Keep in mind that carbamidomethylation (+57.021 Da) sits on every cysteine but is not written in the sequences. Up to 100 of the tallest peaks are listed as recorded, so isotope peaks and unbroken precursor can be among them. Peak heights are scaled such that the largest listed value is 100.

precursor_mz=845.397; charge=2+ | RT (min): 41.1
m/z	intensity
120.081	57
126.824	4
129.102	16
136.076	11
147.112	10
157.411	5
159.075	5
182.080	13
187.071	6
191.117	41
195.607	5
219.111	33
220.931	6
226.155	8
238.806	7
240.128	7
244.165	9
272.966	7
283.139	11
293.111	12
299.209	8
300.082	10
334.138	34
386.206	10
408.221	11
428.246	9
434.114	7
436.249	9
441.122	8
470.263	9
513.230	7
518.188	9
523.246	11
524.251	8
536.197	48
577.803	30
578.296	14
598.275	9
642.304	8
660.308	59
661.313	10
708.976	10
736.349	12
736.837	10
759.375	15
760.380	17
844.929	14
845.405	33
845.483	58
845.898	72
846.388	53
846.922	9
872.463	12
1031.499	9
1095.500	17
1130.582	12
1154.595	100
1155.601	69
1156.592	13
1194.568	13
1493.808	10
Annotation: imm F at 120.081, y1-18 at 129.102, y1 at 147.112, internal-AD-28 at 159.075, internal-AD at 187.071, a2 at 191.117, b2 at 219.111, internal-PAN at 283.139, b3 at 334.138, y3 at 408.221, b5-18 at 518.188, y4 at 523.246, b5 at 536.197, y10^2+ at 577.803, y5-18 at 642.304, y5 at 660.308, y5 M+1 at 661.313, y13^2+ at 736.349, y6 at 759.375, y7 at 872.463, y10 at 1154.595, y10 M+1 at 1155.601
What it could be:
  FADSDPANIVHDFNK (confidence 99%)
Mods: none | Protein's organism: Homo sapiens

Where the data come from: Origin (species): Homo sapiens. Fragmentation by HCD.